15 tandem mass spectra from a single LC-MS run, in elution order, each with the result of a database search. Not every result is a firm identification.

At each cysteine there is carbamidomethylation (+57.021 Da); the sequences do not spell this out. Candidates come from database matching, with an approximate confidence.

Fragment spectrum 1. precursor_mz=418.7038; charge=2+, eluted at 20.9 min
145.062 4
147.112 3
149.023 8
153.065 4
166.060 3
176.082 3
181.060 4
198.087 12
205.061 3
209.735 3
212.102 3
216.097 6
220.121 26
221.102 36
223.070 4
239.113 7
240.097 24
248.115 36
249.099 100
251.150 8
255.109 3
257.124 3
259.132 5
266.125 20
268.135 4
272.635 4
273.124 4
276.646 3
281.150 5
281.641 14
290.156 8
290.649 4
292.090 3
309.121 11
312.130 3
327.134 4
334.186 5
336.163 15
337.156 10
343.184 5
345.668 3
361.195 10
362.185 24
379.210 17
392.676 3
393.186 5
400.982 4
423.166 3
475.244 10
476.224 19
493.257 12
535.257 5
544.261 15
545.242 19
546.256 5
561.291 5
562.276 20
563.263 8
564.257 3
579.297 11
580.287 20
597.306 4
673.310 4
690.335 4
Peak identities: no assignments
Leading candidate: none found

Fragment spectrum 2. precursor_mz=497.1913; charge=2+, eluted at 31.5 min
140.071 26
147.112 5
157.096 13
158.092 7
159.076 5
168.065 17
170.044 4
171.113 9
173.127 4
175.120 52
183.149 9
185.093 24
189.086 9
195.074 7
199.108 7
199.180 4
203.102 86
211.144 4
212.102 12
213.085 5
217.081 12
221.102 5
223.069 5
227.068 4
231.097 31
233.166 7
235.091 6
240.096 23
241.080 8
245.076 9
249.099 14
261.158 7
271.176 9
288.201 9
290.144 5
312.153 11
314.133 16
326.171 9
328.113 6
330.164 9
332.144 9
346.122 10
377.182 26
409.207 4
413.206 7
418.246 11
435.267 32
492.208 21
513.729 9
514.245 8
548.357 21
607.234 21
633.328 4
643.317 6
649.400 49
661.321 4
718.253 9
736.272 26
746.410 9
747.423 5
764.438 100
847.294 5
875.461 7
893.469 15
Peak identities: y1-NH3+ = 158.09, y1+ = 175.12, b2-H2O+ = 240.10, b2-NH3+ = 241.08, y2+ = 290.14, y3+ = 377.18, y4+ = 492.21, y5+ = 607.23, y6-H2O+ = 718.25, y6+ = 736.27, y7-NH3+ = 847.29
Leading candidate: EQEDDSDR
Reliability: confident

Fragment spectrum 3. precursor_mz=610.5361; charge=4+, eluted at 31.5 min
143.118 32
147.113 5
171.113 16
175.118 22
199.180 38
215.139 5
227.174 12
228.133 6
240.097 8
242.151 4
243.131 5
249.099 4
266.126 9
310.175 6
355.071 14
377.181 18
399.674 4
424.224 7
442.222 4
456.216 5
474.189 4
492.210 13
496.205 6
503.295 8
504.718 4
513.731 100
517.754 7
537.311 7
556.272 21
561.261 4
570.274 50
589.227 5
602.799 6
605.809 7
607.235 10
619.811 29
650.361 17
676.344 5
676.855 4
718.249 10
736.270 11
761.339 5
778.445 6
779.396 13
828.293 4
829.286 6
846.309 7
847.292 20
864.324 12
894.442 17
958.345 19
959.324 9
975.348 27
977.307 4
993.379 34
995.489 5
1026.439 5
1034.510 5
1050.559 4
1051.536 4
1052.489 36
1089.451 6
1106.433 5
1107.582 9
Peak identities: no assignments
Leading candidate: no peptide assigned

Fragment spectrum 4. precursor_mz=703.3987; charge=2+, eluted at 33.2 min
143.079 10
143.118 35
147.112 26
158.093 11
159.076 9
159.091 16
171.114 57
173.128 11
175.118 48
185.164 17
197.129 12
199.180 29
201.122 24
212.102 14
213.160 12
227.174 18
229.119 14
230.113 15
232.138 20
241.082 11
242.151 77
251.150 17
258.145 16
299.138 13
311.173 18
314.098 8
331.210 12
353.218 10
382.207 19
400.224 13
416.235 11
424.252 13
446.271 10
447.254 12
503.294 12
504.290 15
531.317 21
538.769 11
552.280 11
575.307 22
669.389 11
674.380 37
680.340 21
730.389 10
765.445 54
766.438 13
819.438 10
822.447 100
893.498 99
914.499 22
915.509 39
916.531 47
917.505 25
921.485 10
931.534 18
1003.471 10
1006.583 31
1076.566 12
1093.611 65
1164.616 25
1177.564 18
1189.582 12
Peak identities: a2+ = 143.12, y1-NH3+ = 158.09, int. AS = 159.08, b2+ = 171.11, int. SL-CO = 173.13, y1+ = 175.12, int. IV-CO = 185.16, int. SL = 201.12, int. AAS-H2O = 212.10, int. IV = 213.16, int. AAS = 230.11, y2+ = 232.14, b3+ = 242.15, y3+ = 331.21, b5-H2O+ = 382.21, b5+ = 400.22, y9++ = 447.25, y5+ = 531.32, y7+ = 765.45, y8+ = 822.45, y9+ = 893.50, y10+ = 1006.58, y11-NH3+ = 1076.57, y11+ = 1093.61
Leading candidate: GLAASLAGPHSIVGR
Reliability: confident

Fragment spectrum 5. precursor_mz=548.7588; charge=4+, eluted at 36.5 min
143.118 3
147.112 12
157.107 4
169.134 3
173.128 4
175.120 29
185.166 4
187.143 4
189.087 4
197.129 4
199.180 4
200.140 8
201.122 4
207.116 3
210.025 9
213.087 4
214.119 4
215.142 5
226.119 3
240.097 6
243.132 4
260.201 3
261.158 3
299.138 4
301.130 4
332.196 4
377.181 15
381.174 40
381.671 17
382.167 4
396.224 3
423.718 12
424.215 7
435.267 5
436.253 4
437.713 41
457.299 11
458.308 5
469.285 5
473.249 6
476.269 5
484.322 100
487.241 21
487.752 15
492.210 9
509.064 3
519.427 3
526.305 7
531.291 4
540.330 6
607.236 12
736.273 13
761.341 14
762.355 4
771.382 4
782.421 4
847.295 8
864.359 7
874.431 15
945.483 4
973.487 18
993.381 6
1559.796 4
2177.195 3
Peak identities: y1+ = 175.12, y3+ = 377.18, b8++ = 381.17, b9++ = 437.71, b10++ = 487.24, y4+ = 492.21, y5+ = 607.24, y6+ = 736.27, b8+ = 761.34, y7-NH3+ = 847.30, b9+ = 874.43, b10+ = 973.49, y8+ = 993.38
Leading candidate: HGSHGGLDIVIIEQEDDSDR
Reliability: probable

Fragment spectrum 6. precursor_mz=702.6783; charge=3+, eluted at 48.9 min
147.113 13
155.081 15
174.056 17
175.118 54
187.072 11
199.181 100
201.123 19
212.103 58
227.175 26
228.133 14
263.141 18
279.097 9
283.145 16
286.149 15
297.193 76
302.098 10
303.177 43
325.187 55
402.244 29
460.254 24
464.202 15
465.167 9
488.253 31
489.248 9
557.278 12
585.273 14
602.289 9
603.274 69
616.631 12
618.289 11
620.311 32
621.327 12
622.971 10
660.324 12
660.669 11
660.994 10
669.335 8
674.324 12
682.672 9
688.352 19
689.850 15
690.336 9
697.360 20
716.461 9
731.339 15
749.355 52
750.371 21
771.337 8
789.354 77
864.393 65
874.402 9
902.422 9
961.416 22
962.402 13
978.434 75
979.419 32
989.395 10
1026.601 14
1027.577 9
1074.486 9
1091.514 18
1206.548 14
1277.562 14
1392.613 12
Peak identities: y1+ = 175.12, a2+ = 199.18, int. PGG = 212.10, b2+ = 227.18, int. GGI = 228.13, y2-NH3+ = 286.15, int. DAD = 302.10, y2+ = 303.18, int. IPGG = 325.19, y3+ = 402.24, int. PGGIY = 488.25, int. PGGIYD = 603.27, y4+ = 620.31, y5-H2O+ = 731.34, y5+ = 749.36, y6+ = 864.39, y7-NH3+ = 961.42, y7+ = 978.43, y8-NH3+ = 1074.49, y8+ = 1091.51, y9+ = 1206.55, y10+ = 1277.56, y11+ = 1392.61
Leading candidate: IIPGGIYDADLNDEW[+31.9898]VQR
Reliability: probable

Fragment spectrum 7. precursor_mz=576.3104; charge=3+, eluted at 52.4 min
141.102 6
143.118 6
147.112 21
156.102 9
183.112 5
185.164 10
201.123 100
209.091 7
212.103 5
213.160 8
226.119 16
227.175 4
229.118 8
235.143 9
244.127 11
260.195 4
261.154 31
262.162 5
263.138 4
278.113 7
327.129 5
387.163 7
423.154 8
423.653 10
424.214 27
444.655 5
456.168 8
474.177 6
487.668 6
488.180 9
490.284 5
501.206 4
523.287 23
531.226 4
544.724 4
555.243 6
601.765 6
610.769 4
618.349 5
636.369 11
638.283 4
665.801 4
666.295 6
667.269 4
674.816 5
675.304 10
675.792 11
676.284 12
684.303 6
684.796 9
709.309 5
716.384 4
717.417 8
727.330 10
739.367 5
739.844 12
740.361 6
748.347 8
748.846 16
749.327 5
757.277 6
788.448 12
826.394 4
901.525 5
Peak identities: y1+ = 147.11, b2+ = 212.10, y2+ = 260.20, b3+ = 327.13, b4+ = 456.17, y4+ = 490.28, b5+ = 555.24, y5+ = 618.35, b6-H2O+ = 638.28, b7-H2O+ = 709.31, y6+ = 717.42, b7+ = 727.33, y7+ = 788.45, b8+ = 826.39, y8+ = 901.53
Leading candidate: PNDEVTAVLAVQTELK
Reliability: confident

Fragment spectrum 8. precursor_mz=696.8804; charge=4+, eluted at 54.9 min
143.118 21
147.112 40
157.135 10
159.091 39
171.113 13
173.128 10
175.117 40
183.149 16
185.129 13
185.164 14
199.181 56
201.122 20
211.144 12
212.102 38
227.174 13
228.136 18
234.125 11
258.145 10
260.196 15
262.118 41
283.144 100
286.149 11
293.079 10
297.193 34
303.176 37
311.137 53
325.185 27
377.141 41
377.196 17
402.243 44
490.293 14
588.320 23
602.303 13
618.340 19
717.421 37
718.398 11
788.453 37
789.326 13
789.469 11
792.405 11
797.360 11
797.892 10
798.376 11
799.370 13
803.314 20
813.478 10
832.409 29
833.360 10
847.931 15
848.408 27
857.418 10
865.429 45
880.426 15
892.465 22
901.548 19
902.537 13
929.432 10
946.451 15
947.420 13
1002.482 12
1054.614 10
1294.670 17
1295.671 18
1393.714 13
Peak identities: y1+ = 147.11, a2+ = 234.13, y2+ = 260.20, b2+ = 262.12, b3+ = 377.14, y4+ = 490.29, y5+ = 618.34, y6+ = 717.42, y7+ = 788.45, b14-NH3++ = 797.89, b15-H2O++ = 847.93, b15-NH3++ = 848.41, b16++ = 892.47, y8+ = 901.55, y10-NH3+ = 1054.61
Leading candidate: NFDIPKSVRPNDEVTAVLAVQTELK isolated at M+1
Reliability: probable

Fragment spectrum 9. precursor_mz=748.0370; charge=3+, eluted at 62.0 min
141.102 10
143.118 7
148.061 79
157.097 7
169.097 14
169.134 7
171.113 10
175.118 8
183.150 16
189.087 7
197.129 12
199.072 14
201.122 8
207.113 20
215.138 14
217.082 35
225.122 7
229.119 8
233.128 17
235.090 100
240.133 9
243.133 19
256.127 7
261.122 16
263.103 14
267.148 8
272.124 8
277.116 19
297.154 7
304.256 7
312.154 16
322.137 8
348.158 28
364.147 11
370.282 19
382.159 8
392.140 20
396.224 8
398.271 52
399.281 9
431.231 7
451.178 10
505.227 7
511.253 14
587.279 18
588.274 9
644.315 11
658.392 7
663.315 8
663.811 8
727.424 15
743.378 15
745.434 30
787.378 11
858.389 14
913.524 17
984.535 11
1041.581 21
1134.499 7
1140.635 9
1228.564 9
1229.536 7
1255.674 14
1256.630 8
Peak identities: b3-H2O++ = 141.10, int. VA-CO = 143.12, y1+ = 148.06, int. GV = 157.10, int. PA = 169.10, int. VP-CO = 169.13, int. VA = 171.11, int. VP = 197.13, int. EL-CO = 215.14, y2-H2O+ = 217.08, int. EL-H2O = 225.12, int. PY-CO = 233.13, y2+ = 235.09, int. PAA = 240.13, int. EL = 243.13, int. SPA = 256.13, int. PY = 261.12, int. DF = 263.10, int. GVD = 272.12, int. FE = 277.12, int. PAAG = 297.15, int. PYS = 348.16, y3-H2O+ = 364.15, a4+ = 370.28, y3+ = 382.16, int. PAAGV = 396.22, b4+ = 398.27, int. AVPY = 431.23, y4-H2O+ = 451.18, int. DFEL = 505.23, int. PAAGVD = 511.25, int. PYSPAA = 587.28, b6+ = 658.39, b7-H2O+ = 727.42, b7+ = 745.43, b9+ = 913.52, b10+ = 984.54, b11+ = 1041.58, b12+ = 1140.64, b13+ = 1255.67
Leading candidate: KVAVPYSPAAGVDFELESFSE
Reliability: confident

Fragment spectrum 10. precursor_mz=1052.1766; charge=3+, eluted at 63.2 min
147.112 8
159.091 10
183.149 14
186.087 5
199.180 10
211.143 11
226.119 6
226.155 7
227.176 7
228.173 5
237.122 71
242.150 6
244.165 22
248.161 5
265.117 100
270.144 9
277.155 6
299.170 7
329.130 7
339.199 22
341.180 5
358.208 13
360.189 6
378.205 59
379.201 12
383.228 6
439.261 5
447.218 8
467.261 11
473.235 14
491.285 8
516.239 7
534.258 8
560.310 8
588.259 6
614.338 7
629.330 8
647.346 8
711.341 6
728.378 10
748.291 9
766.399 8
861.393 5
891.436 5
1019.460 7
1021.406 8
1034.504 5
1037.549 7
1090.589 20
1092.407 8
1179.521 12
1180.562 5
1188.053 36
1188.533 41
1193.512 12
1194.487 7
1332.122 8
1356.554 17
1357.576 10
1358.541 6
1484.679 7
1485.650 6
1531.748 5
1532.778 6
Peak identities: y1+ = 147.11, int. IP-CO = 183.15, int. QG = 186.09, int. LI-CO = 199.18, int. IP = 211.14, y2-H2O+ = 226.16, int. LI = 227.18, y4++ = 237.12, int. LQ = 242.15, y2+ = 244.17, b2+ = 265.12, int. YL = 277.16, int. LQG = 299.17, int. PLQ = 339.20, y3-NH3+ = 341.18, y3+ = 358.21, b3-H2O+ = 360.19, b3+ = 378.21, int. PLQGA = 467.26, y4+ = 473.24, b4+ = 491.29, b5-H2O+ = 560.31, y5+ = 588.26, b6-H2O+ = 647.35, y6+ = 748.29, y8+ = 1021.41, y20-NH3++ = 1179.52, y20++ = 1188.05, b23-NH3++ = 1332.12, y11+ = 1356.55
Leading candidate: TYLISSIPLQGAFNYKYTACLCDDNPK isolated at M+2
Reliability: likely
Not ruled out: TYLISSIPLQGAFN[+0.9840]YKYTACLCDDNPK isolated at M+1 (unlikely); TYLISSIPLQ[+0.9840]GAFNYKYTACLCDDNPK isolated at M+1 (unlikely)
The 1 Da shift has two readings: isotope or deamidation.

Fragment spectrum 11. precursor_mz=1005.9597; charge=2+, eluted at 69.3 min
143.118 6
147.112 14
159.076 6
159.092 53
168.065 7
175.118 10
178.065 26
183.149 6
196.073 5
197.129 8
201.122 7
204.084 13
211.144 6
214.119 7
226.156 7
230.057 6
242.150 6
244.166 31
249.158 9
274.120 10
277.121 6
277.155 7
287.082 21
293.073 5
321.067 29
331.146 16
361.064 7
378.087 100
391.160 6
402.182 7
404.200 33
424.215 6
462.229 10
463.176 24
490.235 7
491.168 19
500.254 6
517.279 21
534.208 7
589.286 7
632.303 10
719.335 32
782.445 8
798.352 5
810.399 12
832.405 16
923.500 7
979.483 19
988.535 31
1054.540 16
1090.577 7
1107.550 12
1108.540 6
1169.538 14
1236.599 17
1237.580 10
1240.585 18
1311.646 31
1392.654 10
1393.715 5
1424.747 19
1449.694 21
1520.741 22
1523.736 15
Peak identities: y1+ = 147.11, int. IS = 201.12, int. GGV = 214.12, y2-H2O+ = 226.16, int. GLA = 242.15, y2+ = 244.17, int. IC = 274.12, a2+ = 293.07, b2+ = 321.07, b3+ = 378.09, y3+ = 404.20, a4+ = 463.18, b4+ = 491.17, y4-NH3+ = 500.25, y4+ = 517.28, y5+ = 632.30, y6+ = 719.34, y8+ = 979.48, y9+ = 1107.55, y10+ = 1236.60, y13+ = 1449.69, y14+ = 1520.74
Leading candidate: CCGLAGGVEQFISDICPK
Reliability: confident

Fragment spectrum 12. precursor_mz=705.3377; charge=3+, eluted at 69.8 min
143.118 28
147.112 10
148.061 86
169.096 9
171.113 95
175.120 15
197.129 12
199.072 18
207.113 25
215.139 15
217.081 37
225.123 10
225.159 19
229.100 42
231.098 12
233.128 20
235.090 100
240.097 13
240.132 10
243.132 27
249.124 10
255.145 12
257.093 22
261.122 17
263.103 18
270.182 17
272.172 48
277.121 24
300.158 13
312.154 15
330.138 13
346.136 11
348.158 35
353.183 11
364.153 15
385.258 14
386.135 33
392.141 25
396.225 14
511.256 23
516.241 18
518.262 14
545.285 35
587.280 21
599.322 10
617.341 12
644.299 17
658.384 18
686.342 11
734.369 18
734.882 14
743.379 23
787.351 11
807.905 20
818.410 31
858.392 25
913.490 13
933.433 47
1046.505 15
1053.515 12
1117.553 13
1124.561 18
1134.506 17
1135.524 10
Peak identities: a2+ = 143.12, y1+ = 148.06, b2+ = 171.11, y2-H2O+ = 217.08, y2+ = 235.09, b3+ = 270.18, int. PYS = 348.16, y3-H2O+ = 364.15, int. PAAGV = 396.23, int. PAAGVD = 511.26, b6-H2O+ = 599.32, b6+ = 617.34, b10+ = 913.49
Leading candidate: VAVPYSPAAGVDFELESFSE
Reliability: probable

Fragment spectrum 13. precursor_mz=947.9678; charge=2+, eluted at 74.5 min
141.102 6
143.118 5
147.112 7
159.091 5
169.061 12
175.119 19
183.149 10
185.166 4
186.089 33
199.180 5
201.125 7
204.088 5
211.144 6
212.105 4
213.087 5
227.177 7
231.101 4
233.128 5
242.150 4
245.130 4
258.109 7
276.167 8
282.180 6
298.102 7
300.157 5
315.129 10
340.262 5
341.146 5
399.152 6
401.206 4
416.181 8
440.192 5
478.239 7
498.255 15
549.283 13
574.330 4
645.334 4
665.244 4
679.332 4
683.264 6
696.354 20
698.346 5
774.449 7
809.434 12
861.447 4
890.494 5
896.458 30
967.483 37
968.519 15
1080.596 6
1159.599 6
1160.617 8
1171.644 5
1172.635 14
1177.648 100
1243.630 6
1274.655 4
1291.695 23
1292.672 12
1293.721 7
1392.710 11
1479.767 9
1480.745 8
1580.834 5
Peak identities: imm. W = 159.09, b2-NH3+ = 169.06, y1+ = 175.12, int. PI-CO = 183.15, b2+ = 186.09, int. SI = 201.13, int. PI = 211.14, int. NP = 212.11, int. QE = 258.11, y2+ = 276.17, b3-NH3+ = 298.10, b3+ = 315.13, b4-NH3+ = 399.15, b4+ = 416.18, y3+ = 478.24, y4+ = 549.28, y5-NH3+ = 679.33, y5+ = 696.35, y6+ = 809.43, y7+ = 896.46, y8+ = 967.48, y9+ = 1080.60, y10-NH3+ = 1160.62, y10+ = 1177.65, y11-NH3+ = 1274.66, y11+ = 1291.70, y12+ = 1392.71, y13+ = 1479.77, y14+ = 1580.83
Leading candidate: GQETSTNPIASIFAW[+15.9949]TR
Reliability: probable

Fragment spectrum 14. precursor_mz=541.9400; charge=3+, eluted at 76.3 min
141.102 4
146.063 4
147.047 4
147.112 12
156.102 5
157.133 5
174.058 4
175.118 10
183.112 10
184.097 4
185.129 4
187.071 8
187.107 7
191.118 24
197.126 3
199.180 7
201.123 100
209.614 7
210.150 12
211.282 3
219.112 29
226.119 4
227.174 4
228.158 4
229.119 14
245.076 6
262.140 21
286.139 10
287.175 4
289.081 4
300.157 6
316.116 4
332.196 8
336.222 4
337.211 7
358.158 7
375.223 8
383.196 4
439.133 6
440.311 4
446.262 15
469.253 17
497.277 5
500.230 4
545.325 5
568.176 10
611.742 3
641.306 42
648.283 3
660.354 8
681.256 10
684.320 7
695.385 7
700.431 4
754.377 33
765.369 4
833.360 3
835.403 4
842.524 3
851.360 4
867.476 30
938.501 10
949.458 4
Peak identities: y1+ = 147.11, a2+ = 201.12, b2+ = 229.12, y2+ = 262.14, int. DVA = 286.14, b3+ = 300.16, y3+ = 375.22, b4+ = 439.13, y4+ = 446.26, y5+ = 545.33, b5+ = 568.18, y6+ = 660.35, b6+ = 681.26
Leading candidate: DLADELALVDVALDK + an aluminium ion in place of three protons (+23.958 Da) (site open)
Reliability: probable

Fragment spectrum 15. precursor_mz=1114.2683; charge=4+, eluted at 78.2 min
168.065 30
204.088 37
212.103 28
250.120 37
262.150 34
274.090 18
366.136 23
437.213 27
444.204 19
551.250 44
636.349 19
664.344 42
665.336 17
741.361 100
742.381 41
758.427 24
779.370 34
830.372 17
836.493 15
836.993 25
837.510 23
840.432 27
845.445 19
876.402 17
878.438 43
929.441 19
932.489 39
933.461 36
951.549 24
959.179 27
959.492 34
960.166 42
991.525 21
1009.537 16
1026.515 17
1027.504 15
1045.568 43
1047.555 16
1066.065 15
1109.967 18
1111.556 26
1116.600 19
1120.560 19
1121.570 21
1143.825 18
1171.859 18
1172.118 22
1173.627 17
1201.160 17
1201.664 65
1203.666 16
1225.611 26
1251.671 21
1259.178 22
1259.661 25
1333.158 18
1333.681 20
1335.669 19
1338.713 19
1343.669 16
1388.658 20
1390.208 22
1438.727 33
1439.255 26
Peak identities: a2+ = 250.12, y3+ = 444.20, y6+ = 741.36, y7+ = 840.43, y8+ = 1026.52, y9-H2O+ = 1121.57, y24++ = 1388.66
Leading candidate: NYMDAQYYGEIGIGTPPQCFTVVFDTGSSNLWVPSIHCK isolated at M+2
Reliability: possible

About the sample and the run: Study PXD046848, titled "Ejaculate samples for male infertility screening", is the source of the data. Organism: Homo sapiens. Sample details: material: seminal plasma; clinical group: healthy normozoospermic fertile. Digestion enzyme: trypsin. Measurements were performed with Q Exactive HF as the instrument.